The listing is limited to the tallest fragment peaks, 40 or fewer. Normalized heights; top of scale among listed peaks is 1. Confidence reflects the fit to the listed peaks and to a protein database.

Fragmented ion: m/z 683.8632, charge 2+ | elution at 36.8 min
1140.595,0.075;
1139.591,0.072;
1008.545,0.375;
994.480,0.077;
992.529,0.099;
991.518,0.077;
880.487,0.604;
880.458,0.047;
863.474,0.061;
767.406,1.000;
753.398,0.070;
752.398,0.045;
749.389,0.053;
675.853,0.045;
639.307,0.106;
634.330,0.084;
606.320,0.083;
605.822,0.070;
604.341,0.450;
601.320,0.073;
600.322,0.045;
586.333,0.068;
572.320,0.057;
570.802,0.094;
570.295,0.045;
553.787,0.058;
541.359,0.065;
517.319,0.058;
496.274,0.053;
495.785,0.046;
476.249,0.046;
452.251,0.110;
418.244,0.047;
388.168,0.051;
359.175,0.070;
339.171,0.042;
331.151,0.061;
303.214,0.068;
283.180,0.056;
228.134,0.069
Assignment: VGAMQLYSVDRK
Probability correct: 0.99
Alternative assignments: none
Modifications: none | Theoretical neutral mass: 1365.7075 Da | Precursor error: +3.2 ppm | Share of listed intensity explained: 76% | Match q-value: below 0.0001 | Observed mass: 1365.712 Da | Cleavage: one end was not made by the enzyme | Residues whose order the peaks leave open: R11-K12
What each peak is: b3 (228.134); y2 (303.214); b4 (359.175); int. GAMQ (388.168); y3 (418.244); y8-NH3++ (496.274); y4 (517.319); y9++ (570.295); a6 (572.320); y5-H2O (586.333); b6 (600.322); y5 (604.341); y10++ (605.822); y10++ 13C (606.320); y11++ (634.330); y6-H2O (749.389); y6 (767.406); y7-NH3 (863.474); y7 (880.487); y8-NH3 (991.518); y8 (1008.545); y9 (1139.591); y9 13C (1140.595)

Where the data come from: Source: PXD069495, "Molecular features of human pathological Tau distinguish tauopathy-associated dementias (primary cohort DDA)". The sample was prepared from Homo sapiens. The sample: material: cerebral cortex; clinical group: Alzheimer disease; extract: sarkosyl-insoluble fraction. Digestion protease: trypsin. The measurements were made on timsTOF Pro.